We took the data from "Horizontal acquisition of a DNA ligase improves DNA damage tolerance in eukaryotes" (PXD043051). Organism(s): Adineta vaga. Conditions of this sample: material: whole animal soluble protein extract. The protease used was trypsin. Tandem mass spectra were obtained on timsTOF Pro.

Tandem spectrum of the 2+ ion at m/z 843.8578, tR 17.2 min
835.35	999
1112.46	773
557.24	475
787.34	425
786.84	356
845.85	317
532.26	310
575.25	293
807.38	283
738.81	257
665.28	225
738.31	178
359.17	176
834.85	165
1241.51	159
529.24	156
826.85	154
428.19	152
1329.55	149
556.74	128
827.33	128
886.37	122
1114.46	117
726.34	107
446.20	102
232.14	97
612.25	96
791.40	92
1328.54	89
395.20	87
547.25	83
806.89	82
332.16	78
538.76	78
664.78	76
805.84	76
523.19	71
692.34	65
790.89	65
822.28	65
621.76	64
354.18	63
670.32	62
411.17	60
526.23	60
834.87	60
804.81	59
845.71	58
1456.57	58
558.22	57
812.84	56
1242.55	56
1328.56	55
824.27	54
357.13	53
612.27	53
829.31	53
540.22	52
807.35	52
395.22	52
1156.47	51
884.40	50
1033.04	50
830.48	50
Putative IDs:
1. NPFSEPEC[Carbamidomethyl]GHHYGR (very strong)
Formula: C72H99N23O23S; Monoisotopic mass: 1685.7005 Da; Mass error: +0.3 ppm; Backbone bonds with an ion: 10 of 13; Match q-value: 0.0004; Stretches of unproven order: P6-E7, G9-H10, G13-R14
Assigned peaks:
- 232.14: y2 +GR
- 395.20: y3 +Y
- 532.26: y4 +H
- 726.34: y6 +GH
- 886.37: y7 +C[Carbamidomethyl]
- 1112.46: y9 +PE
- 556.74: y9²⁺
- 1241.51: y10 +E
- 1328.54: y11 +S
- 664.78: y11²⁺
- 738.31: y12²⁺ +F
- 786.84: y13²⁺ +P
- 359.17: b3 +NPF
- 446.20: b4 +S
- 575.25: b5 +E
- 612.25: y10-H2O²⁺
- 428.19: b4-H2O
- 557.24: b5-H2O
- 558.22: b5-NH3
- 547.25: a5
- 834.85: parent-H2O²⁺
- 835.35: parent-NH3²⁺
- 332.16: int PFS
- 738.81: y12²⁺ iso1
- 787.34: y13²⁺ iso1